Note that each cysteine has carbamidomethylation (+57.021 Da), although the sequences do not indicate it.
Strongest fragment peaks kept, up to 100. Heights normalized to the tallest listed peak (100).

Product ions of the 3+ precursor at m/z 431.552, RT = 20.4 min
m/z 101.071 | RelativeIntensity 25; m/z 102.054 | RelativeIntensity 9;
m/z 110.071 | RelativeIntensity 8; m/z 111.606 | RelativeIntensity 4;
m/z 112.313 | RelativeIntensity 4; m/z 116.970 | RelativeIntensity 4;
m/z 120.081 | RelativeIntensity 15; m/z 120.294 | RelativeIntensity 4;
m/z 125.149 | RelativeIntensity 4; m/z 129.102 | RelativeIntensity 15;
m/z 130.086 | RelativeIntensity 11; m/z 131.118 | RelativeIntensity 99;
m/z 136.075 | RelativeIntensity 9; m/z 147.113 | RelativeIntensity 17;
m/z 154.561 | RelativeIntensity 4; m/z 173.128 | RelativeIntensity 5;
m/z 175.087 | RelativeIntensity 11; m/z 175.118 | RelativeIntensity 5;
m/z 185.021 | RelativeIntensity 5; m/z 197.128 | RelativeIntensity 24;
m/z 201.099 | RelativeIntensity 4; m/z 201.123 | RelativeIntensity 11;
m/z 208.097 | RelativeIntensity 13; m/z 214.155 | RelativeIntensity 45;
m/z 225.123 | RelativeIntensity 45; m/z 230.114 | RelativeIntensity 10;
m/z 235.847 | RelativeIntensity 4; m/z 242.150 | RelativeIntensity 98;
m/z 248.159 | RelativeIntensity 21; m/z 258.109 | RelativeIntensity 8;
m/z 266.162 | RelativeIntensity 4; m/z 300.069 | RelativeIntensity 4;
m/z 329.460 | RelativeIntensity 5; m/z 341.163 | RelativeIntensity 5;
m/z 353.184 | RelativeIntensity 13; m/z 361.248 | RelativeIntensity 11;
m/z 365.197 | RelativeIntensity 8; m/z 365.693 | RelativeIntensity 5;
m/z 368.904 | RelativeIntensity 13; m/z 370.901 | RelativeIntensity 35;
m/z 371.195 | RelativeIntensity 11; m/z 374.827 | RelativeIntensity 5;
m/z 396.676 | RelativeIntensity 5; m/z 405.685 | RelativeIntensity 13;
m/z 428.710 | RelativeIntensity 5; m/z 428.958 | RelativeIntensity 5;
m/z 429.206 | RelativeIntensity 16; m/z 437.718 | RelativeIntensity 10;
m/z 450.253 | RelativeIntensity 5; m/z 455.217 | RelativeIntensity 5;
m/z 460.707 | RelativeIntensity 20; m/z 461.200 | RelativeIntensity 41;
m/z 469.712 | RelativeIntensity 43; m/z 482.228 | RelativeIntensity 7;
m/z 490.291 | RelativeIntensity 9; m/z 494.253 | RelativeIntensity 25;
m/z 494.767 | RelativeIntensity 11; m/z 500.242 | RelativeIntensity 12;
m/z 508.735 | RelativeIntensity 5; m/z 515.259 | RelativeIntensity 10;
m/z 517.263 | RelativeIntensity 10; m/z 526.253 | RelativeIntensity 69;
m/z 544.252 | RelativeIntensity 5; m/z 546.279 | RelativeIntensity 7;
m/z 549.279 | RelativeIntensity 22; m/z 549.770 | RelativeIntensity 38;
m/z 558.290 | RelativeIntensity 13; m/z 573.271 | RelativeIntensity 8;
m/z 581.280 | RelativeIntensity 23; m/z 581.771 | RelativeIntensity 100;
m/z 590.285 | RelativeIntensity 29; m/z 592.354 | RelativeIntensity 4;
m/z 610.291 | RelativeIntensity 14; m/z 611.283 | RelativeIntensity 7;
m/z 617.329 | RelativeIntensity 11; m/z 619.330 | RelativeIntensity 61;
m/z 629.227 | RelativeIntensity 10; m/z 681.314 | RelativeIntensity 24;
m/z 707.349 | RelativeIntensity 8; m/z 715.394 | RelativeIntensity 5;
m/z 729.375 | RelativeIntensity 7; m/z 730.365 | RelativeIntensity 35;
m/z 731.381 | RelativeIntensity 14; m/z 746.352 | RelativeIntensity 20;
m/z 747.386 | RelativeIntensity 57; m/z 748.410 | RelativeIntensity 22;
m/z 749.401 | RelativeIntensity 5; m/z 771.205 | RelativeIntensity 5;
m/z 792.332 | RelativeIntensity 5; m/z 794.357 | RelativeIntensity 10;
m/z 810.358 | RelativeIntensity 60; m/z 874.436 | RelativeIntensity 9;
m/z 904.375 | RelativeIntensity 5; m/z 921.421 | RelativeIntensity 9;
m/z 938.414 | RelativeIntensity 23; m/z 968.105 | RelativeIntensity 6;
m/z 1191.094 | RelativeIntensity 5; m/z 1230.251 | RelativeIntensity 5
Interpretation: LQLQEACM[Oxidation]RK
ID confidence: 0.99
Modifications: oxidation on M8 | Formula: C52H93N17O17S2 | Monoisotopic mass: 1291.6377 Da | Share of listed intensity explained: 48% | Cleavages seen: 7 of 9 | Measured neutral mass: 1291.634 Da | Order not fixed by the main ion series: A6-C7, M8-R9
Identified fragments:
imm. Q 101.071
imm. E 102.054
y1-H2O 129.102
y1-NH3 130.086
y1 147.113
a2 214.155
b2-NH3 225.123
int(QE-CO) 230.114
b2 242.150
int(QE) 258.109
y5 2+ 341.163
int(LQE-H2O) 353.184
int(LQE) 371.195
y6-H2O 2+ 396.676
y6 2+ 405.685
y3 450.253
y7-H2O 2+ 460.707
y7-NH3 2+ 461.200
y7 2+ 469.712
y8-CH4SO 2+ 494.253
y8 2+ 526.253
y4-CH4SO 546.279
y9-H2O 2+ 581.280
y9-NH3 2+ 581.771
y9 2+ 590.285
y5 681.314
y6 810.358
y7 938.414

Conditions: The sample under study is from Homo sapiens. Protein cleavage by trypsin. The fragments were produced by HCD.